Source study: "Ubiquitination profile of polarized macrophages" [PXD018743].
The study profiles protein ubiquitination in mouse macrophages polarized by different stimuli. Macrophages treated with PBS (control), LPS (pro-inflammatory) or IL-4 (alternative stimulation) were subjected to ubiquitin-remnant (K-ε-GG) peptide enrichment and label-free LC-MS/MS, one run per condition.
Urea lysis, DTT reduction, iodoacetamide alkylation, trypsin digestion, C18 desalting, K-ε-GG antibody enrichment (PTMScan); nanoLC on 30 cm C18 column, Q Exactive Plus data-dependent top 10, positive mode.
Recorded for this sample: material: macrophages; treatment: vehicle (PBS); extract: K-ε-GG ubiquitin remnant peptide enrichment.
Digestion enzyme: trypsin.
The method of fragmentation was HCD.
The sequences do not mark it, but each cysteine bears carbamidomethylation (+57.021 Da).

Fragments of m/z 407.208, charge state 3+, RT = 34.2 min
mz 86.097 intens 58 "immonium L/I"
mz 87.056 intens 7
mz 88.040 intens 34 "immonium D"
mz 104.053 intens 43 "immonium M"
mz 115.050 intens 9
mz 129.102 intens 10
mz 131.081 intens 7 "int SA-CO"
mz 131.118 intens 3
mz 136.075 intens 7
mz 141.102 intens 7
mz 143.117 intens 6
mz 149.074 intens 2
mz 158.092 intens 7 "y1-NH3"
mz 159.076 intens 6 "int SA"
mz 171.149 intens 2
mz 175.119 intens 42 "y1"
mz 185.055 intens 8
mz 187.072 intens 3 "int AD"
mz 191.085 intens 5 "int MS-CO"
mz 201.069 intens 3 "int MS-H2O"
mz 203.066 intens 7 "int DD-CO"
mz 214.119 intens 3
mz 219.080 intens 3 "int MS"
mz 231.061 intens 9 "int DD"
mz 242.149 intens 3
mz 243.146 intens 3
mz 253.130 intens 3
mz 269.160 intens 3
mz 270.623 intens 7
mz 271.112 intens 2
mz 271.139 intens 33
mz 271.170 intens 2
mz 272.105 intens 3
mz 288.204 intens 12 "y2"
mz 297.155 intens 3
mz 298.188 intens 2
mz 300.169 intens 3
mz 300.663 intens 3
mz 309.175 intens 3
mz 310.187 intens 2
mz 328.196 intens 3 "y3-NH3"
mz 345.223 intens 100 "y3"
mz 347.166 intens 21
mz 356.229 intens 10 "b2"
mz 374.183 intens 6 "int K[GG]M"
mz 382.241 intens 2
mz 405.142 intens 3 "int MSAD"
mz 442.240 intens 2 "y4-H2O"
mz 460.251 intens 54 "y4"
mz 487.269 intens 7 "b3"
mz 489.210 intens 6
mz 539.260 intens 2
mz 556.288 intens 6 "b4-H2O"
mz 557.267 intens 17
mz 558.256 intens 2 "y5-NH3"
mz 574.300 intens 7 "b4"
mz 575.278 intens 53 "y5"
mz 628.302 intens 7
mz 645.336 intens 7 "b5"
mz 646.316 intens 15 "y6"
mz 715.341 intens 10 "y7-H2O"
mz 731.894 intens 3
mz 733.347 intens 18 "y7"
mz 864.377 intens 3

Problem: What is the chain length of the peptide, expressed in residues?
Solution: 10 residues in total.

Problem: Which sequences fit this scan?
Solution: LK[GG]MSADDGIR [confident]

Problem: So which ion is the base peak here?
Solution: m/z: 345.223 | Ion: y3 | Description: the last 3 residues (GIR), charge 1+

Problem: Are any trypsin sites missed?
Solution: Zero.

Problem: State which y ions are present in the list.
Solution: y1, y2, y3, y4, y5, y6 and y7.